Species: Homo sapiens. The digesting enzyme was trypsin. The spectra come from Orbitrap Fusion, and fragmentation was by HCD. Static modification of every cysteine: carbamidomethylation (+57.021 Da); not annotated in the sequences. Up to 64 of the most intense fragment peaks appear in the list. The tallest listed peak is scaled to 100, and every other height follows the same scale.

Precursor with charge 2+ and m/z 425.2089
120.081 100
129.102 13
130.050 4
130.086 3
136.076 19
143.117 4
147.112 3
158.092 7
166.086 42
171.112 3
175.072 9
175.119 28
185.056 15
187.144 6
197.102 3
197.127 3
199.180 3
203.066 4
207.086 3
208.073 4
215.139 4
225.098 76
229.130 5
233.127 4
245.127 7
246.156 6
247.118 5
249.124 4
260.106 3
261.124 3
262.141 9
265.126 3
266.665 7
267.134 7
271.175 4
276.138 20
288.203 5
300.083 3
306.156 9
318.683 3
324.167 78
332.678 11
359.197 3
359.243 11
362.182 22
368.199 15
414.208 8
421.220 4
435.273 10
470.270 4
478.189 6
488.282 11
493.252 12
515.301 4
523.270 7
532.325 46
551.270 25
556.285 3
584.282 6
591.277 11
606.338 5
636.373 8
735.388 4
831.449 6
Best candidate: DSDPFIR 0.98
PTMs: none
Elemental formula: C37H56N10O13
Precursor mass error: +0.5 ppm
Intensity explained: 31%
Bonds covered: 5 of 6
Protein: Condensin-2 complex subunit D3 (NCAPD3, P42695)
Protein positions: 989-995
Protein's organism: Homo sapiens
Neutral mass: 848.403 Da
Residues the ladder does not order: D1-S2
Fragment annotation:
m/z 120.081: immonium F
m/z 158.092: y1-NH3
m/z 175.072: a2
m/z 175.119: y1
m/z 185.056: b2-H2O
m/z 203.066: b2
m/z 266.665: y4++
m/z 271.175: y2-NH3
m/z 288.203: y2
m/z 300.083: b3-H2O
m/z 435.273: y3
m/z 515.301: y4-NH3
m/z 532.325: y4